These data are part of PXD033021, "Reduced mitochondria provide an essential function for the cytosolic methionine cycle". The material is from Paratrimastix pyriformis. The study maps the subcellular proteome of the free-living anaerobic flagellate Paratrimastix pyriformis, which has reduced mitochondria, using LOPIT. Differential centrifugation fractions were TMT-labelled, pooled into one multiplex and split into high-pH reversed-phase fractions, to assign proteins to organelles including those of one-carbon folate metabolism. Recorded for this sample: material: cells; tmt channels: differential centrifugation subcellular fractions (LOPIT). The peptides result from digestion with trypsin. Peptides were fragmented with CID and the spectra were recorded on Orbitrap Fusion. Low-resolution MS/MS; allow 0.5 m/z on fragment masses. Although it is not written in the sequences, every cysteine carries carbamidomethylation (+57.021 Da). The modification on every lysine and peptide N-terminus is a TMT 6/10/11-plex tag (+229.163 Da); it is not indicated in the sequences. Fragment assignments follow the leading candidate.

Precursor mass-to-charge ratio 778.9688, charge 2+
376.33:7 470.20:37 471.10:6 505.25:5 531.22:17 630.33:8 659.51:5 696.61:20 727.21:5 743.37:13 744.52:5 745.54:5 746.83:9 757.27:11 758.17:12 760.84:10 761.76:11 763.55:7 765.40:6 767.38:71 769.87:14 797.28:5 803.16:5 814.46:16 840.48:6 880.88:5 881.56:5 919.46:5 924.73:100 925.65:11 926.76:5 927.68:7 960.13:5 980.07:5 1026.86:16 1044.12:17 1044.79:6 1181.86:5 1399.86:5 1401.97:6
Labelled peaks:
376.33 y1
505.25 y2
531.22 b3
630.33 b4
743.37 b5
744.52 b5 M+1
769.87 p-H2O 2+
814.46 y5
840.48 b6
927.68 y6
1026.86 y7
Candidate: EGDVLPLVEK (confidence 99%)
Modifications: only the fixed ones
Elemental formula: C65[13C]8H123N13[15N]2O21
Explained intensity: 22%
Bond coverage: 6 of 9
Source protein: acetyl-CoA carboxytransferase (PAPYR_5624, A0ABQ8UHD7)
Position in protein: 231-240
Organism: Paratrimastix pyriformis
Observed mass: 1555.923 Da
Peptide ends: one end was not made by the enzyme
Residues the ladder does not order: E1-D3, L7-V8